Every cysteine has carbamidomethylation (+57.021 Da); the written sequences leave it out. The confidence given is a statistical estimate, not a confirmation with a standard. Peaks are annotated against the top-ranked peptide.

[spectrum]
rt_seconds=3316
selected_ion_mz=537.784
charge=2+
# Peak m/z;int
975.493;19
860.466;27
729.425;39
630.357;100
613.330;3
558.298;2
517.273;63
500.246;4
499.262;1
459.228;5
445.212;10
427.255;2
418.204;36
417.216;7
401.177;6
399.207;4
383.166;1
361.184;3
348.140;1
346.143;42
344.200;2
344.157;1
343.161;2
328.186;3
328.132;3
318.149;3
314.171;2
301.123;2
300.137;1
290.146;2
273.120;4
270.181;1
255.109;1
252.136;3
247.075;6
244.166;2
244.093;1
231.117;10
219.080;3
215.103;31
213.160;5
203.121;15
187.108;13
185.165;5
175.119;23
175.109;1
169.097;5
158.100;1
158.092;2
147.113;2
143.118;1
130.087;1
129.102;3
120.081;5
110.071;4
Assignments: 158.092 is y1-17, 175.119 is y1, 185.165 is int(VI-28), 187.108 is a2, 203.121 is int(MV-28), 213.160 is int(VI), 215.103 is b2, 219.080 is int(DM-28), 231.117 is int(MV), 244.093 is int(GAD), 247.075 is int(DM), 270.181 is int(IVG), 273.120 is y2-17, 290.146 is y2, 318.149 is a3, 328.132 is b3-18, 343.161 is int(VGAD), 344.157 is y3-17, 344.200 is int(MVI), 346.143 is b3, 361.184 is y3, 401.177 is y4-17, 417.216 is a4, 418.204 is y4, 445.212 is b4, 459.228 is int(DMVI), 499.262 is y5-18, 500.246 is y5-17, 517.273 is y5, 558.298 is b5, 613.330 is y6-17, 630.357 is y6, 729.425 is y7, 860.466 is y8, 975.493 is y9
Putative peptide: VDMVIVGADR (99%)
Modifications: none
Molecular formula: C45H79N13O15S
Matched intensity: 92%
Bonds covered: 9 of 9
Protein: Methylthioribose-1-phosphate isomerase (mtnA, A0A857DII7)
Residues: 227-236
Species: Dehalobacter restrictus

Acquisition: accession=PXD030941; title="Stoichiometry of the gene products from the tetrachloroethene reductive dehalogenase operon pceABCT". Material from Dehalobacter restrictus was analysed. Enzymatic digestion was performed using trypsin. Instrument: Orbitrap Exploris 480 (fragmentation by HCD).